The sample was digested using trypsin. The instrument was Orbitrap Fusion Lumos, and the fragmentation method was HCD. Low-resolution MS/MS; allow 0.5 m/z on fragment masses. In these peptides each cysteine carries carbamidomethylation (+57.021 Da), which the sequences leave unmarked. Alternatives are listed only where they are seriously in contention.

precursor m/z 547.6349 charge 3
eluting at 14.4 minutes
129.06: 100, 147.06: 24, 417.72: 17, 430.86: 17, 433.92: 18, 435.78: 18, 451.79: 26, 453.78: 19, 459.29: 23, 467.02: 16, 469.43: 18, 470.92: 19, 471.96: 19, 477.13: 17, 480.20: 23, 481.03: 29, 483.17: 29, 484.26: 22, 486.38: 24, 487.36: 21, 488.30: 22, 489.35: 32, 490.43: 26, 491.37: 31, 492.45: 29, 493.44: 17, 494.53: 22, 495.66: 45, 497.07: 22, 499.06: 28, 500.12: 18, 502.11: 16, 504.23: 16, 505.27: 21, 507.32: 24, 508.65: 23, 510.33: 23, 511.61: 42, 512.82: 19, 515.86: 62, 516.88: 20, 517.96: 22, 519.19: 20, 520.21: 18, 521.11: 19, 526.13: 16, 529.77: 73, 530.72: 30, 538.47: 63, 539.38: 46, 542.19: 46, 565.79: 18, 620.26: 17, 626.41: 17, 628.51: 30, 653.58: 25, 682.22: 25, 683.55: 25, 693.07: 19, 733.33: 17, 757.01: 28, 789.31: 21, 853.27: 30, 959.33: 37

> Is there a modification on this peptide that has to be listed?
No, nothing to report.

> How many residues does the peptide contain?
A total of 14 residues.

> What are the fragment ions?
129.06 = b2++ or y1-H2O+; 147.06 = y1+; 480.20 = y8++; 483.17 = b4+; 502.11 = y4-NH3+ or b9-H2O++; 511.61 = b9++; 620.26 = y5+; 626.41 = b11++; 628.51 = y11++; 682.22 = b6+; 693.07 = y12++; 733.33 = y6+; 757.01 = y13++; 959.33 = y8+

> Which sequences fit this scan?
{"KKEPAKPEITEQDK": "very strong, 99%"}